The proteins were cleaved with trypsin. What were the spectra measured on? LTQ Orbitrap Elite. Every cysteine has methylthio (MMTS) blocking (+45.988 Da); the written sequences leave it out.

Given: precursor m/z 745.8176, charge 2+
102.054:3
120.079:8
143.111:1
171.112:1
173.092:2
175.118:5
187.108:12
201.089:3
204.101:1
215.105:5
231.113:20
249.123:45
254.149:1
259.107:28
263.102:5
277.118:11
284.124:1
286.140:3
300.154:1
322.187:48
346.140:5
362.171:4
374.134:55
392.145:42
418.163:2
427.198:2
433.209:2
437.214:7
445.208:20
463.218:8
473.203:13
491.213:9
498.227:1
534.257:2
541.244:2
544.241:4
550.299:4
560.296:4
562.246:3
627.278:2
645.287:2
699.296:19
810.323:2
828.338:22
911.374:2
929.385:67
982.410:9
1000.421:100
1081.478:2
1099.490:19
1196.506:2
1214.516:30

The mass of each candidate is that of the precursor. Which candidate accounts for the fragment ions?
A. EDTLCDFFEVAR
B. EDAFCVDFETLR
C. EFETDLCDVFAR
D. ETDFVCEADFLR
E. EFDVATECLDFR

E
Matched b and y ions by option: 1 for A, 1 for B, 3 for C, 2 for D and 14 for E.

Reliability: very strong, 99%
Annotated peaks: 175.118 [y1], 322.187 [y2], 437.214 [y3], 550.299 [y4], 699.296 [y5], 828.338 [y6], 929.385 [y7], 1000.421 [y8], 1099.490 [y9], 1214.516 [y10], 277.118 [b2], 392.145 [b3], 491.213 [b4], 562.246 [b5], 810.323 [y6-H2O], 911.374 [y7-H2O], 982.410 [y8-H2O], 1081.478 [y9-H2O], 541.244 [y9-H2O²⁺], 1196.506 [y10-H2O], 259.107 [b2-H2O], 374.134 [b3-H2O], 473.203 [b4-H2O], 544.241 [b5-H2O], 645.287 [b6-H2O], 102.054 [a1], 249.123 [a2], 463.218 [a4], 534.257 [a5], 171.112 [internal VA], 173.092 [internal AT], 263.102 [internal FD], 286.140 [internal DVA], 362.171 [internal FDV], 433.209 [internal FDVA], 120.079 [imm(F)]